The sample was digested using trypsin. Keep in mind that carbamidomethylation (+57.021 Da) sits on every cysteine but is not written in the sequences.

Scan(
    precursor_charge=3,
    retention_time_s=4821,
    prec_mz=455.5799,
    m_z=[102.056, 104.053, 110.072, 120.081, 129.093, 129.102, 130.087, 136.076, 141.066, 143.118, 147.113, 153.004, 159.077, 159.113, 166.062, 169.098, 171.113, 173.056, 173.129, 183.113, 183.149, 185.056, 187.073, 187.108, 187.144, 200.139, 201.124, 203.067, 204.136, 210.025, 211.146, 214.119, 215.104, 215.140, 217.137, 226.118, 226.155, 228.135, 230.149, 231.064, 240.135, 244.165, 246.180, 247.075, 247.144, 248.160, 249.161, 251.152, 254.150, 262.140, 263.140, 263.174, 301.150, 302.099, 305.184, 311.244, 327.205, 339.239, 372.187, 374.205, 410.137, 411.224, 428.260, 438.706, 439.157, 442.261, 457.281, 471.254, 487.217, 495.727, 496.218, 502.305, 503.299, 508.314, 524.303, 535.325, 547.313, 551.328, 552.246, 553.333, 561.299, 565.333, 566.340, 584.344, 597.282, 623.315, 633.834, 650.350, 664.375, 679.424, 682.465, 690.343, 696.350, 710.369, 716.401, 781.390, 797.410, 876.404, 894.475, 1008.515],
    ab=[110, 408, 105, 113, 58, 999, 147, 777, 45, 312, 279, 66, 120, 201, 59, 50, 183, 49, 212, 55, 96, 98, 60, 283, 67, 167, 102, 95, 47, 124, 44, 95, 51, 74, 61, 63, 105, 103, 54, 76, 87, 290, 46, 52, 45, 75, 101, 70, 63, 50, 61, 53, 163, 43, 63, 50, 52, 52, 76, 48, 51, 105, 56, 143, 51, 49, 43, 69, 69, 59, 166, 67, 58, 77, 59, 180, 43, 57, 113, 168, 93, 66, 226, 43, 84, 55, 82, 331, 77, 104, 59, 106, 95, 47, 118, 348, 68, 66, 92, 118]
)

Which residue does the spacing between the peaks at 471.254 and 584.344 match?
Gap: 113.090 | Match: leucine or isoleucine (L/I) | Residue mass: 113.084

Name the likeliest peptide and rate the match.
VASVNIMN(+0.98)YKPK
Certainty: 0.99

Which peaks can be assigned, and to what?
129.102: y1-H2O | 136.076: Y immonium | 104.053: M immonium | 781.390: y6 | 650.350: y5 | 143.118: a2 | 244.165: y2 | 147.113: y1 | 171.113: b2 | 535.325: y4 | 301.150: internal SVN | 130.087: y1-NH3 | 1008.515: y8 | 226.155: y2-H2O | 894.475: y7 | 240.135: b3-H2O | 372.187: internal ASVN | 471.254: b5 | 230.149: a3 | 327.205: internal VNI | 410.137: internal MN(+0.98)Y | 584.344: b6

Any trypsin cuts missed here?
Missed sites: 0.

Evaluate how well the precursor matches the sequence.
The deviation from the calculated m/z of 455.5796 is +0.7 ppm.